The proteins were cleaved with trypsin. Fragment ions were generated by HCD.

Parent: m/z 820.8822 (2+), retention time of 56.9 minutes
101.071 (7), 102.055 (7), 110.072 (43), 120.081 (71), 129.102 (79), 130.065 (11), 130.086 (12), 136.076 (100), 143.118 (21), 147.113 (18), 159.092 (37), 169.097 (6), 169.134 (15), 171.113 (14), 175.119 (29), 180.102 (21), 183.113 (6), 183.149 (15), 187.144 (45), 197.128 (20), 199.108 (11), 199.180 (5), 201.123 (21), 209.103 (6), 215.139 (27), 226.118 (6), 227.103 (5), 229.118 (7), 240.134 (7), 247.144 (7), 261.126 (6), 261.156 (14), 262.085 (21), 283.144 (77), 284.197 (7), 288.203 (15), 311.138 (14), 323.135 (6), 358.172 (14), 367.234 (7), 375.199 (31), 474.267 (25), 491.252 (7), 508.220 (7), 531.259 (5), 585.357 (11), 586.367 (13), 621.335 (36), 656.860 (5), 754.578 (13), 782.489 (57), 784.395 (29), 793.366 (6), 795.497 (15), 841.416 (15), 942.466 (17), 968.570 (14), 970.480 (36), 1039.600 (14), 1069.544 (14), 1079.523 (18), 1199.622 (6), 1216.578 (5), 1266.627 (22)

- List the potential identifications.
  YFGGM[Oxidation]VWYFVNNK
ID confidence: 99%
Not ruled out: none

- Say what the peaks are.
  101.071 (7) [none], 102.055 (7) [none], 110.072 (43) [none], 120.081 (71) [imm F], 129.102 (79) [y1-H2O], 130.065 (11) [none], 130.086 (12) [y1-NH3], 136.076 (100) [imm Y], 143.118 (21) [none], 147.113 (18) [y1], 159.092 (37) [imm W], 169.097 (6) [none], 169.134 (15) [none], 171.113 (14) [none], 175.119 (29) [none], 180.102 (21) [none], 183.113 (6) [none], 183.149 (15) [none], 187.144 (45) [none], 197.128 (20) [none], 199.108 (11) [none], 199.180 (5) [none], 201.123 (21) [none], 209.103 (6) [none], 215.139 (27) [none], 226.118 (6) [none], 227.103 (5) [none], 229.118 (7) [none], 240.134 (7) [none], 247.144 (7) [internal FV], 261.126 (6) [none], 261.156 (14) [y2], 262.085 (21) [internal GGM[Oxidation]], 283.144 (77) [a2], 284.197 (7) [none], 288.203 (15) [none], 311.138 (14) [b2], 323.135 (6) [none], 358.172 (14) [y3-NH3], 367.234 (7) [none], 375.199 (31) [y3], 474.267 (25) [y4], 491.252 (7) [none], 508.220 (7) [b5-CH4SO], 531.259 (5) [none], 585.357 (11) [none], 586.367 (13) [none], 621.335 (36) [y5], 656.860 (5) [none], 754.578 (13) [none], 782.489 (57) [none], 784.395 (29) [y6], 793.366 (6) [b7-CH4SO], 795.497 (15) [none], 841.416 (15) [none], 942.466 (17) [none], 968.570 (14) [none], 970.480 (36) [y7], 1039.600 (14) [none], 1069.544 (14) [y8], 1079.523 (18) [none], 1199.622 (6) [none], 1216.578 (5) [y9], 1266.627 (22) [y11-CH4SO]
Probable second peptide in the scan: QIEGHTIC[Carbamidomethyl]ALGDGAAWPVQGLIR, charge 3, m/z 821.42; its peaks: y1 175.119, y2 288.203, y5 586.367, y7 782.489, y8 968.570, y9 1039.600